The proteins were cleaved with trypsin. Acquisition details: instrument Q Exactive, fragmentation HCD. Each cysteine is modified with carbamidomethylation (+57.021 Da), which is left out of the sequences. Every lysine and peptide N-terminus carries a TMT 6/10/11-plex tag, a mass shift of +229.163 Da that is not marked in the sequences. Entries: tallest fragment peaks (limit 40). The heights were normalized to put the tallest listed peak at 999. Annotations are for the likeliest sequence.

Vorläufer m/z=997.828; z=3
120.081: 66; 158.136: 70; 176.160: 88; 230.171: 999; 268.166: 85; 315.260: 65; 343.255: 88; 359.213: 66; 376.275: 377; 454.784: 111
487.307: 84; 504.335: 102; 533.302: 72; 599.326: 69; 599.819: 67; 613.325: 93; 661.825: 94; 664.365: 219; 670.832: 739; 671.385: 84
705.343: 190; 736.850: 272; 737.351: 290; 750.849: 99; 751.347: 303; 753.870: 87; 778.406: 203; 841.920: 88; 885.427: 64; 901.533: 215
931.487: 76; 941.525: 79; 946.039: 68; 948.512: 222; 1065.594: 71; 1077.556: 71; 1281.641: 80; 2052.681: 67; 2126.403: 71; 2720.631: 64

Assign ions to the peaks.
376.275 [y1 +K], 504.335 [y2 +Q], 664.365 [y3 +C], 778.406 [y4 +N], 948.512 [y6 +GL], 1077.556 [y7 +E], 1281.641 [y9 +GF], 1065.594 [b5], 533.302 [b5++], 670.832 [b7++ +CD], 750.849 [b8++ +C], 487.307 [y2-NH3], 931.487 [y6-NH3], 661.825 [b7-H2O++], 268.166 [internal-PLG], 120.081 [immonium F], 230.171 [cleaved tag]

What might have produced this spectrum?
KEGYECDCPLGFEGLNCQK, 99%

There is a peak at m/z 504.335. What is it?
m/z 504.335 = y2; the last 2 residues (QK), charge 1+.

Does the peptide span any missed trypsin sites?
The chain stayed uncut after K1, which makes 1.